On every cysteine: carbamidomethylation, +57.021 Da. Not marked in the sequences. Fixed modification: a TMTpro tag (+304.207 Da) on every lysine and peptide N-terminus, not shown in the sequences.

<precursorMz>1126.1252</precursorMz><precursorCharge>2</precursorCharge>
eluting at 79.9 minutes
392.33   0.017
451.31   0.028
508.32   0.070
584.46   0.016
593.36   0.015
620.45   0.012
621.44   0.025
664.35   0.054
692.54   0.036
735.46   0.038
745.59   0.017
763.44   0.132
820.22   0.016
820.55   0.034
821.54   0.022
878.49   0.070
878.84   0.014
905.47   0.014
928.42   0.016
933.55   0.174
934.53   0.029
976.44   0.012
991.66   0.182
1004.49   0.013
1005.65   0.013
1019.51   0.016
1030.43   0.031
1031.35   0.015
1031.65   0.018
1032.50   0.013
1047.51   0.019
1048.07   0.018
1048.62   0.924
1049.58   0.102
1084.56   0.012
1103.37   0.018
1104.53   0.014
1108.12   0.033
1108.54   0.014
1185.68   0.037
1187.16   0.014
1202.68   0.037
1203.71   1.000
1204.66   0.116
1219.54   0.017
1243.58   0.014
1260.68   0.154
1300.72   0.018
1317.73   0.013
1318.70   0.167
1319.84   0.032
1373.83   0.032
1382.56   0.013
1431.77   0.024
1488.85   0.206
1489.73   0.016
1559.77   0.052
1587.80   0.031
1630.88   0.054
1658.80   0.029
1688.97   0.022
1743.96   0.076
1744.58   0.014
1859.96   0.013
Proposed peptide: SGNTVGIDPDLGEALGK, almost certain
Molecular formula: C85[13C]14H165N21[15N]4O33
Theoretical neutral mass: 2250.2353 Da
Bonds covered: 13 of 16
Taxon: Streptomyces formicae
Order not shown by the fragments: S1-N3, P9-D10
Fragment assignments:
451.31  y1+
508.32  y2+
621.44  y3+
692.54  y4+
821.54  y5+
878.49  y6+
991.66  y7+
1203.71  y9+
1318.70  y10+
1431.77  y11+
1488.85  y12+
1587.80  y13+
1688.97  y14+
664.35  b4+
763.44  b5+
820.55  b6+
933.55  b7+
1048.62  b8+
1260.68  b10+
1373.83  b11+
1559.77  b13+
1630.88  b14+
1743.96  b15+
1185.68  y9-H2O+
1030.43  b8-H2O+
735.46  a5+
934.53  b7+ M+1
1031.35  b8-H2O+ M+1
1049.58  b8+ M+1
1204.66  y9+ M+1
1319.84  y10+ M+1
1489.73  y12+ M+1

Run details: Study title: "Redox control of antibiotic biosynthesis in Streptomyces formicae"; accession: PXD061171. Sample species: Streptomyces formicae. Experimental condition: material: whole-cell biomass; medium: SFM agar; time: 5 days growth. Protein digestion was performed with trypsin. Measured on Orbitrap Eclipse (CID). Fragments were measured at unit resolution, so match them within 0.5 m/z.